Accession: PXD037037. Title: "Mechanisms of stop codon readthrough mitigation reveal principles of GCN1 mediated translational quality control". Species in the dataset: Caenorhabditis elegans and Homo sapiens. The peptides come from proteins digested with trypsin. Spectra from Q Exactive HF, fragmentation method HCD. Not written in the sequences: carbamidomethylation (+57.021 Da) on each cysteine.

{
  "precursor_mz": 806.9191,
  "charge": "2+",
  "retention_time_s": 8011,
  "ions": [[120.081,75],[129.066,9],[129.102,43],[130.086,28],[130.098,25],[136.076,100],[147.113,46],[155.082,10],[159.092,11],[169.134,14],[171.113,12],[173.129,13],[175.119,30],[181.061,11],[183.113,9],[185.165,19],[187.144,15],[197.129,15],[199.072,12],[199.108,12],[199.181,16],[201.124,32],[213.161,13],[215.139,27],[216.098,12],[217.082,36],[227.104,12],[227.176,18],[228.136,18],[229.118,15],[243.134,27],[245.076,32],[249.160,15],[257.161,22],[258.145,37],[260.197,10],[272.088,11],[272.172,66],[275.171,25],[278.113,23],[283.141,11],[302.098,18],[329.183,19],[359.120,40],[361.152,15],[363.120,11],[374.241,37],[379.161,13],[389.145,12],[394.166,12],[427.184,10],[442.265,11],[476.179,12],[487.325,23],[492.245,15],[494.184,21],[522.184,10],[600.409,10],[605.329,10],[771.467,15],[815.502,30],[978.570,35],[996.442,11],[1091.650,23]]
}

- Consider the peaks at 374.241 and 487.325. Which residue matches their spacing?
  The interval measures 113.084 and matches leucine or isoleucine (L/I), residue mass 113.084.

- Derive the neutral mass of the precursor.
  Multiplying (m/z − 1.00728) by 2 gives a neutral mass of 1611.824 Da.

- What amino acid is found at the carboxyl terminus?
  K = lysine.

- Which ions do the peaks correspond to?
  y1 at 147.113, y2 at 275.171, y3 at 374.241, y4 at 487.325, y5 at 600.409, y7 at 815.502, y8 at 978.570, y9 at 1091.650, b2 at 245.076, b3 at 302.098, b4 at 359.120, b5 at 522.184, y1-H2O at 129.102, y1-NH3 at 130.086, y2-H2O at 257.161, y2-NH3 at 258.145, a2 at 217.082, internal GGY at 278.113, internal SQL at 329.183, internal YSQ-H2O at 361.152, internal YSQ at 379.161, internal SQLL at 442.265, internal LYSQ at 492.245, Y immonium at 136.076

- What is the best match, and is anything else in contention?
  DEGGYLYSQLLVQK
How sure: 0.99

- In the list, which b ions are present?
  b2, b3, b4 and b5.

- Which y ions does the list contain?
  y1, y2, y3, y4, y5, y7, y8 and y9.

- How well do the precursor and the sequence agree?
  +5.7 ppm, based on a calculated m/z of 806.9145.